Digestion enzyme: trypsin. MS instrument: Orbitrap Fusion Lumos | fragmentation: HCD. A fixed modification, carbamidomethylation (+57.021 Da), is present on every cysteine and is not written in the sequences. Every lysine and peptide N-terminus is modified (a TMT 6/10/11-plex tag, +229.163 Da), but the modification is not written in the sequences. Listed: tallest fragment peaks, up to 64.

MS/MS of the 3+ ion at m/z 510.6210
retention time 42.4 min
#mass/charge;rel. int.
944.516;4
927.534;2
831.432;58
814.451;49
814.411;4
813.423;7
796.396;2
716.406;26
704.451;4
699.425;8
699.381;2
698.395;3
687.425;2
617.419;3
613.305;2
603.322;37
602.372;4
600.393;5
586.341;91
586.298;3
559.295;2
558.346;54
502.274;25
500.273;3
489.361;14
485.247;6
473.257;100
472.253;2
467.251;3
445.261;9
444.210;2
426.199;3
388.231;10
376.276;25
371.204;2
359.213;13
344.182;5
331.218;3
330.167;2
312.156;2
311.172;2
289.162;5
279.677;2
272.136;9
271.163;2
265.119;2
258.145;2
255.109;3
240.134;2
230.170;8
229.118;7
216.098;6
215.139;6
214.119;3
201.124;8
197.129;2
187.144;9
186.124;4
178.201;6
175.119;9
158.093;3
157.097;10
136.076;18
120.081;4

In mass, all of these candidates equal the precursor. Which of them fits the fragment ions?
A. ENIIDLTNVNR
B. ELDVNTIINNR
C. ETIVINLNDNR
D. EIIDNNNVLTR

Option A: ENIIDLTNVNR.

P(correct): 99%
Marked peaks:
175.119 y1
289.162 y2
388.231 y3
502.274 y4
603.322 y5
716.406 y6
831.432 y7
944.516 y8
359.213 b1
473.257 b2
586.341 b3
699.425 b4
814.451 b5
927.534 b6
158.093 y1-NH3
272.136 y2-NH3
371.204 y3-NH3
485.247 y4-NH3
586.298 y5-NH3
698.395 y6-H2O
699.381 y6-NH3
813.423 y7-H2O
814.411 y7-NH3
331.218 a1
445.261 a2
558.346 a3
186.124 internal-NV-CO
187.144 internal-LT-CO
197.129 internal-LT-H2O
201.124 internal-ID-CO
214.119 internal-NV
215.139 internal-LT
216.098 internal-TN
229.118 internal-ID
312.156 internal-DLT-H2O
330.167 internal-DLT
444.210 internal-DLTN
230.170 intact tag